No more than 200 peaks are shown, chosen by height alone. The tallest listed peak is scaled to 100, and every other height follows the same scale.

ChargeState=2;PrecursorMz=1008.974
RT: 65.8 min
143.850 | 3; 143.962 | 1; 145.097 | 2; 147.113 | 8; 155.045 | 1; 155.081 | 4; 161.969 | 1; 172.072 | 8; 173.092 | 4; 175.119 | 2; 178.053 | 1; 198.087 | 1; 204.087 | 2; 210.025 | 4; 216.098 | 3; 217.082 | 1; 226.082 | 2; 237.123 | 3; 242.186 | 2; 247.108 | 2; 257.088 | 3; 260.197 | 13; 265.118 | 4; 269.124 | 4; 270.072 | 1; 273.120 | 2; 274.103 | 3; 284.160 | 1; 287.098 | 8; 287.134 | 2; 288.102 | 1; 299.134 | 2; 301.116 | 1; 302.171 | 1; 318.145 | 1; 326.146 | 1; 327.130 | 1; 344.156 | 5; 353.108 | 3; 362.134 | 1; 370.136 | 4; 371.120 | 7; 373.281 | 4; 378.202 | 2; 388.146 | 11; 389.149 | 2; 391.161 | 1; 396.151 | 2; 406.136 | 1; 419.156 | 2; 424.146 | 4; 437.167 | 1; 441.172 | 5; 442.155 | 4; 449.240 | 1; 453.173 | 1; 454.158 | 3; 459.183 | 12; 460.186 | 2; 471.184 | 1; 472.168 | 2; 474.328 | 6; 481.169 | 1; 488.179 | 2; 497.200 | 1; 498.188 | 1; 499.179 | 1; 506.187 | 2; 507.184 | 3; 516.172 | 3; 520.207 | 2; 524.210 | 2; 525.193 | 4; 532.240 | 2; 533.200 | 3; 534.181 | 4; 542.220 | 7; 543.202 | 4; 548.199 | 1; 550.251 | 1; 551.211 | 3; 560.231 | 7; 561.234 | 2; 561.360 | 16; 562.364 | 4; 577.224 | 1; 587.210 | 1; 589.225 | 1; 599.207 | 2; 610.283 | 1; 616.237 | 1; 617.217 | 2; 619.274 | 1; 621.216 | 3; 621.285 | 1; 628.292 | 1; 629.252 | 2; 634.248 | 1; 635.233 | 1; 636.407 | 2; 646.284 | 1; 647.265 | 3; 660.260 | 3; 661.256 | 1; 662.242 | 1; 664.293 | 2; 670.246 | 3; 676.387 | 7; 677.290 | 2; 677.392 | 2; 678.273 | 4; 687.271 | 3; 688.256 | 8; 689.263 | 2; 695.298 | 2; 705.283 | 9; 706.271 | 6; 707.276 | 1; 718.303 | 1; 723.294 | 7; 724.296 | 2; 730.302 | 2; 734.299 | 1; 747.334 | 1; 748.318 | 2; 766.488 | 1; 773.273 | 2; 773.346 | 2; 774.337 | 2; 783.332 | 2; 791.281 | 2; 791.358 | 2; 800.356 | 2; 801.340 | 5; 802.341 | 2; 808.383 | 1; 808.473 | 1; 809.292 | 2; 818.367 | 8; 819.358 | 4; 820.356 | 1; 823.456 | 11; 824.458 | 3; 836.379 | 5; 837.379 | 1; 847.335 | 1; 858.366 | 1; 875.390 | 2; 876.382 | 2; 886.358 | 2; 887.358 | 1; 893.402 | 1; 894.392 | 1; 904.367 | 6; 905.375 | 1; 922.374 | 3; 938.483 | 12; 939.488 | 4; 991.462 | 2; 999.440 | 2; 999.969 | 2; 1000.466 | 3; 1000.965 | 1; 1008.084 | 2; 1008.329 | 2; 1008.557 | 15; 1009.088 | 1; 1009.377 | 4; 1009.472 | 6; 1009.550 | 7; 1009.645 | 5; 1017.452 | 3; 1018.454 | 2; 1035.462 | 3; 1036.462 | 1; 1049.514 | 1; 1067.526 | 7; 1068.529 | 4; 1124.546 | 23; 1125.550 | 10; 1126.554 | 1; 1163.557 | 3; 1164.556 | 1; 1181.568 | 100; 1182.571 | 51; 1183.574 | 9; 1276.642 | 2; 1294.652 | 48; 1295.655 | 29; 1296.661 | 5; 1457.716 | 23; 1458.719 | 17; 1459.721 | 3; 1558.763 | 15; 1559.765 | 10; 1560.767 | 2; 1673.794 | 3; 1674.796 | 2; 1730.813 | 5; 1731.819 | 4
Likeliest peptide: ATNGDTYLGGEDFDSTILK
Confidence: high
Alternatives: none in contention
Modifications: none | Monoisotopic mass: 2015.9324 Da | Explained intensity: 72% | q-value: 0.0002 | Protein: Uncharacterized protein (PLOB_00031829, A0ABN8NWW7) | Protein positions: 273-291 | Taxon: Porites lobata | Precursor neutral mass: 2015.933 Da | Order not fixed by the main ion series: A1-T2
Ions assigned:
ion	m/z
y1	147.113
y2	260.197
y3	373.281
y4	474.328
y5	561.360
y6	676.387
y7	823.456
y8	938.483
y9	1067.526
y10	1124.546
y11	1181.568
y12	1294.652
y13	1457.716
y14	1558.763
y15	1673.794
y16	1730.813
b2	173.092
b3	287.134
b4	344.156
b5	459.183
b6	560.231
b7	723.294
b8	836.379
b9	893.402
y2-H2O	242.186
y9-H2O	1049.514
y11-H2O	1163.557
y12-H2O	1276.642
b2-H2O	155.081
b3-H2O	269.124
b4-H2O	326.146
b4-NH3	327.130
b5-H2O	441.172
b5-NH3	442.155
b6-H2O	542.220
b6-NH3	543.202
b7-H2O	705.283
b7-NH3	706.271
b8-H2O	818.367
b8-NH3	819.358
b9-H2O	875.390
a2	145.097
a6	532.240
a7	695.298
a8	808.383
parent-H2O++	999.969
parent-NH3++	1000.466
internal NG	172.072
internal TN-H2O	198.087
internal TN	216.098
internal DT	217.082
internal TY-CO	237.123
internal TY-H2O	247.108
internal TY	265.118
internal TNG	273.120
internal GDT	274.103
internal STI-H2O	284.160
internal NGD	287.098
internal STI	302.171
internal TYL	378.202
internal TNGD	388.146
internal GDTY	437.167
internal NGD M+1	288.102
internal TNGD M+1	389.149
b5 M+1	460.186
b6 M+1	561.234
y5 M+1	562.364
y6 M+1	677.392
b7-NH3 M+1	707.276
b7 M+1	724.296
b8-NH3 M+1	820.356
y7 M+1	824.458
b8 M+1	837.379
y8 M+1	939.488
parent-NH3++ M+1	1000.965
y9 M+1	1068.529
y10 M+1	1125.550
y10 M+2	1126.554
y11-H2O M+1	1164.556
y11 M+1	1182.571
y11 M+2	1183.574
y12 M+1	1295.655
y12 M+2	1296.661
y13 M+1	1458.719
y13 M+2	1459.721
y14 M+1	1559.765
y14 M+2	1560.767
y15 M+1	1674.796
y16 M+1	1731.819

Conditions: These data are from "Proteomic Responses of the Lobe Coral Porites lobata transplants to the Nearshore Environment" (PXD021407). Sample: Porites lobata. Sample conditions: material: coral fragment; extract: host S9 post-mitochondrial protein fraction, tryptic digest. enzyme=trypsin. The measurements used Q Exactive as the mass spectrometer and HCD for fragmentation.